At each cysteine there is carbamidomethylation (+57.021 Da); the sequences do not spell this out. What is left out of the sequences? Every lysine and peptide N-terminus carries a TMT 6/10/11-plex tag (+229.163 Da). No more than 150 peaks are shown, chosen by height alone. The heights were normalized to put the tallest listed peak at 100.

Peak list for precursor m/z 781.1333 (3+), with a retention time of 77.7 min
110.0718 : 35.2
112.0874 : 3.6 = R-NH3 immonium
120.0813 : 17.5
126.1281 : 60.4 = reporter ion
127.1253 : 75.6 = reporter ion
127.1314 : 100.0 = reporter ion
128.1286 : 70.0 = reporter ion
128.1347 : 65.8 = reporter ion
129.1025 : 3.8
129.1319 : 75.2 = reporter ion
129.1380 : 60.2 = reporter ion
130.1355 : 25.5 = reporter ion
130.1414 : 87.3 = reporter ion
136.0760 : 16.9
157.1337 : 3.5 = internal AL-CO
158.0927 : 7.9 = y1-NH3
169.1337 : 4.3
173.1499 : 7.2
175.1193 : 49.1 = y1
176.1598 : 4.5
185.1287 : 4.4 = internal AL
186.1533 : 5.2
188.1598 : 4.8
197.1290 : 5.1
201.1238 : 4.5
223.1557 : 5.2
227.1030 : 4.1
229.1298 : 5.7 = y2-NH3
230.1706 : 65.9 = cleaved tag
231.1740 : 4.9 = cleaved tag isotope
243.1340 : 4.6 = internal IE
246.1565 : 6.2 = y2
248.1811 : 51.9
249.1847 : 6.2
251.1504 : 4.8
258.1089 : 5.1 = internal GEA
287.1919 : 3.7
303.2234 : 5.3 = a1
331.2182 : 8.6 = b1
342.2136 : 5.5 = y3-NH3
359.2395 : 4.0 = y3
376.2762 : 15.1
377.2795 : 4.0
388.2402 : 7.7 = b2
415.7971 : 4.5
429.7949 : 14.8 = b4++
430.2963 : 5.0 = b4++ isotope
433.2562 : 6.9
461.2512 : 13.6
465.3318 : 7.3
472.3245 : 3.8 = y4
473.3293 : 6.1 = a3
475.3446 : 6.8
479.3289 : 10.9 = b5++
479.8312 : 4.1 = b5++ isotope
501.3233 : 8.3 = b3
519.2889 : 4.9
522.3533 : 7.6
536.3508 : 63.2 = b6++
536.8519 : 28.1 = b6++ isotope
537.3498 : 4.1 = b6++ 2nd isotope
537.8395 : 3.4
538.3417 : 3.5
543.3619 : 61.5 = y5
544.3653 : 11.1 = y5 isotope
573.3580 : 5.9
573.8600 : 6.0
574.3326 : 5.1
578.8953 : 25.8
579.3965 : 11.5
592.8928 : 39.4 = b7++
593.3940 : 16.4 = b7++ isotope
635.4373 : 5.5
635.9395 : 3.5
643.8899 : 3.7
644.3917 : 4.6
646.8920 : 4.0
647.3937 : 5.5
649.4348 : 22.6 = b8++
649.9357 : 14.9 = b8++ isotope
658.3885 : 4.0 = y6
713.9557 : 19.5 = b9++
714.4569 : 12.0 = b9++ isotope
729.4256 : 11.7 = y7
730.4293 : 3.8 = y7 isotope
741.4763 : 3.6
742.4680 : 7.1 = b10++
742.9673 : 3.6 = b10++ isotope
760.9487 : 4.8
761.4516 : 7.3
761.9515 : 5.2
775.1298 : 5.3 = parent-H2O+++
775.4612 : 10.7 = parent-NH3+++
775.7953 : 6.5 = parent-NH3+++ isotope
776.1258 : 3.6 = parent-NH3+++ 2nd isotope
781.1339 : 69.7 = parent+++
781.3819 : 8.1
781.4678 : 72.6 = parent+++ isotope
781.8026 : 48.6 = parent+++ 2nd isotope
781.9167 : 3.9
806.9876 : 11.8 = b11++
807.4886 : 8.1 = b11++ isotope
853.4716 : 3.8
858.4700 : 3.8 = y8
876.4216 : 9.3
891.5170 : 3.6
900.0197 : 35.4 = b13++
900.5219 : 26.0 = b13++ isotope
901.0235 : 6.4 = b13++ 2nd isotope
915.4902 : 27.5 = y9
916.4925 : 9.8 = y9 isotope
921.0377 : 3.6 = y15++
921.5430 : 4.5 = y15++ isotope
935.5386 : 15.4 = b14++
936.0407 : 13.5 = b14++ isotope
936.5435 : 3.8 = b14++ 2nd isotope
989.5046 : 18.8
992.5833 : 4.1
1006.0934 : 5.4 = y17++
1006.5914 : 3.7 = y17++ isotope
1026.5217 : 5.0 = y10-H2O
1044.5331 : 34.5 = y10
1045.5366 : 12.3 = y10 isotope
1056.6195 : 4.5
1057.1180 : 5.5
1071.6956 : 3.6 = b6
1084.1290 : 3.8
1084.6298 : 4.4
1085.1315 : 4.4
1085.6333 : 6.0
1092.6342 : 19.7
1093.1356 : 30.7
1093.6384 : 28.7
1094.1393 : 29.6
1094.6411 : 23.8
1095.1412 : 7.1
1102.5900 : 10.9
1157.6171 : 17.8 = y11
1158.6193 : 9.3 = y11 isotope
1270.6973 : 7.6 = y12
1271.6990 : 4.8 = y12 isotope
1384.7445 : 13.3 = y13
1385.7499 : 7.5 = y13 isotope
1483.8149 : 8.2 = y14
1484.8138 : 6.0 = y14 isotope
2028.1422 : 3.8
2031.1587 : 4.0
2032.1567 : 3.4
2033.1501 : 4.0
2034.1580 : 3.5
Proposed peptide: TGIKVNLIEGEADALLAR (99%)
Mods: only the fixed ones
Monoisotopic mass: 2340.3782 Da
Precursor error: -0.1 ppm
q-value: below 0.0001
Protein: Iron deficiency-induced protein A (idiA, Q31L64)
Position in protein: 63-80
Taxon: Synechococcus elongatus

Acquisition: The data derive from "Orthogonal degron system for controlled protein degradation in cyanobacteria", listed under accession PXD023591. The biological material was derived from Synechococcus elongatus PCC 7942 = FACHB-805. Recorded for this sample: strain: PCC 7942; method: TMT labelling, nanoLC-MS/MS Q Exactive HF-X, HCD DDA; mixed conditions: uninduced, 2 h induced, 4 h induced degron system (3 replicates each). Protease used: trypsin.